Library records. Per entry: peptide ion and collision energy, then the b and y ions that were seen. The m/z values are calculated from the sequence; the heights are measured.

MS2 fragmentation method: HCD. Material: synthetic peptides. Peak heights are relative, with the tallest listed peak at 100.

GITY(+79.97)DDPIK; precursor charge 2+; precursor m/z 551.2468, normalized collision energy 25
147.113 [13] "y1"
171.113 [23] "b2"
272.160 [6] "b3"
357.250 [26] "y3"
466.194 [76] "y7++"
472.277 [5] "y4"
522.736 [7] "y8++"
587.304 [7] "y5"
745.244 [2] "b6"
830.333 [23] "y6"
931.381 [100] "y7"
955.381 [3] "b8"

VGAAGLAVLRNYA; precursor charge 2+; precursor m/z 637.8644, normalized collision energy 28
157.097 [1] "b2"
228.134 [70] "b3"
253.118 [14] "y2"
299.171 [46] "b4"
356.193 [18] "b5"
367.161 [6] "y3"
454.787 [3] "b10++"
460.272 [2] "y8++"
469.277 [37] "b6"
488.782 [2] "y9++"
511.809 [11] "b11++"
523.262 [35] "y4"
540.314 [22] "b7"
593.341 [9] "b12++"
636.346 [57] "y5"
639.382 [11] "b8"
735.415 [57] "y6"
752.466 [4] "b9"
806.452 [100] "y7"
908.568 [9] "b10"
919.536 [18] "y8"
976.557 [61] "y9"
1022.611 [8] "b11"
1047.595 [9] "y10"

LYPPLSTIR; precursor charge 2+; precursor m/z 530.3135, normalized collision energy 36
175.119 [7] "y1"
277.155 [7] "b2"
343.713 [50] "y6++"
389.251 [2] "y3"
392.240 [100] "y7++"
476.283 [23] "y4"
589.367 [24] "y5"
686.420 [86] "y6"
783.472 [63] "y7"

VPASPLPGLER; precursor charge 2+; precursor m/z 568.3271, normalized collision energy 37
175.119 [19] "y1"
197.128 [24] "b2"
268.166 [10] "b3"
286.164 [8] "y5++"
355.198 [7] "b4"
391.232 [3] "y7++"
434.748 [4] "y8++"
474.267 [4] "y4"
518.793 [7] "y10++"
571.320 [66] "y5"
684.404 [7] "y6"
781.457 [100] "y7"
868.489 [51] "y8"
939.526 [65] "y9"
1036.579 [11] "y10"